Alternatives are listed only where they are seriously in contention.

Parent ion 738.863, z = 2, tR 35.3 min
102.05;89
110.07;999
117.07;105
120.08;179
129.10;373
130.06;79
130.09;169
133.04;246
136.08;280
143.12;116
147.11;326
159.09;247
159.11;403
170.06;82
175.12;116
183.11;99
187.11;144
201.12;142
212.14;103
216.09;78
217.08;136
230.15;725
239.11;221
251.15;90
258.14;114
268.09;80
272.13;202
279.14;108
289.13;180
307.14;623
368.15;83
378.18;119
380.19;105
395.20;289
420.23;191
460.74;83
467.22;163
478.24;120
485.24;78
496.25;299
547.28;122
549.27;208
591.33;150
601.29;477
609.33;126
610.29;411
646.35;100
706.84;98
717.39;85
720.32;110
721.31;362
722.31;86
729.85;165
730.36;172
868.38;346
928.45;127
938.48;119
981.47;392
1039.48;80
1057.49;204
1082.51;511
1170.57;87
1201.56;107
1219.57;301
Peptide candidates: {"[+57.0215]-SLHTLFGDELC[+57.0215]K": 0.70}
Measured neutral mass: 1475.711 Da
Annotated peaks:
| m/z | ion |
|---|---|
| 102.05 | immonium E |
| 110.07 | immonium H |
| 117.07 | a_1 |
| 120.08 | immonium F |
| 129.10 | y_1-18 |
| 130.09 | y_1-17 |
| 133.04 | immonium C(cam) |
| 147.11 | y_1 |
| 230.15 | a_2 |
| 239.11 | internal-HT |
| 251.15 | internal-LH |
| 258.14 | b_2 |
| 289.13 | y_2-18 |
| 307.14 | y_2 |
| 395.20 | b_3 |
| 420.23 | y_3 |
| 478.24 | b_4-18 |
| 496.25 | b_4 |
| 549.27 | y_4 |
| 591.33 | b_5-18 |
| 601.29 | y_10-18^2 |
| 609.33 | b_5 |
| 610.29 | y_10^2 |
| 721.31 | y_6 |
| 729.85 | precursor-18^2 |
| 730.36 | precursor-18^2 isotope |
| 868.38 | y_7 |
| 928.45 | b_8 |
| 981.47 | y_8 |
| 1039.48 | b_9-18 |
| 1057.49 | b_9 |
| 1082.51 | y_9 |
| 1170.57 | b_10 |
| 1201.56 | y_10-18 |
| 1219.57 | y_10 |

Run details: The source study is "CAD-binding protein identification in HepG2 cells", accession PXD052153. The sample derives from Homo sapiens. Sample conditions: strain: HepG2; material: cell lysate; genotype: stable expression of FLAG-tagged CAD; treatment: pull-down with bait FLAG-CAD; extract: anti-FLAG M2 affinity purification, on-bead tryptic digest. The protein sample was treated with trypsin for digestion. The instrument in this experiment was Q Exactive; ions were fragmented by HCD.